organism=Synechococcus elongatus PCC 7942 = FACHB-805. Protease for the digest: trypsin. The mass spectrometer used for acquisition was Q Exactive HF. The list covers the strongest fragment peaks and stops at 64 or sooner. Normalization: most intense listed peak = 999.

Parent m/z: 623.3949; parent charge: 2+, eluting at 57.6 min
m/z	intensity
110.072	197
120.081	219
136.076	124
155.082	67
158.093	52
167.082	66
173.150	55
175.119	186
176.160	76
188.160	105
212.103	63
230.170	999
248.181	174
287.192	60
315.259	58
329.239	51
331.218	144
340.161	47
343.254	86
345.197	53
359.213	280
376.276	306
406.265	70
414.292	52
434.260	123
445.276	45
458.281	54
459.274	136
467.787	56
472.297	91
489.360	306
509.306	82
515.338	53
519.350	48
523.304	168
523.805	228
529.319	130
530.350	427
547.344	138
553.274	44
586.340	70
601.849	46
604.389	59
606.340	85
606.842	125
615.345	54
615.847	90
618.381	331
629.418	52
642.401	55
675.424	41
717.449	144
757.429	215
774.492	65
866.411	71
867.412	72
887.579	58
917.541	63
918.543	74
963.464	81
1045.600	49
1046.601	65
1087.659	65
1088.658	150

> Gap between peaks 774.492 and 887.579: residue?
It works out to 113.087, which fits leucine or isoleucine (L/I) (residue mass 113.084).

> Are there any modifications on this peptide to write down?
Yes. The peptide carries the following: a TMT 6/10/11-plex tag on the N-terminus and a TMT 6/10/11-plex tag on K7.

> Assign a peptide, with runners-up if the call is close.
- (+229.16)-ELGIDLK(+229.16) | confident, 99%

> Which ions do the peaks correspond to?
{"230.17": "whole tag", "331.22": "a1", "359.21": "b1", "376.28": "y1", "472.30": "b2", "489.36": "y2", "529.32": "b3", "604.39": "y3", "642.40": "b4", "757.43": "b5", "774.49": "y5", "887.58": "y6"}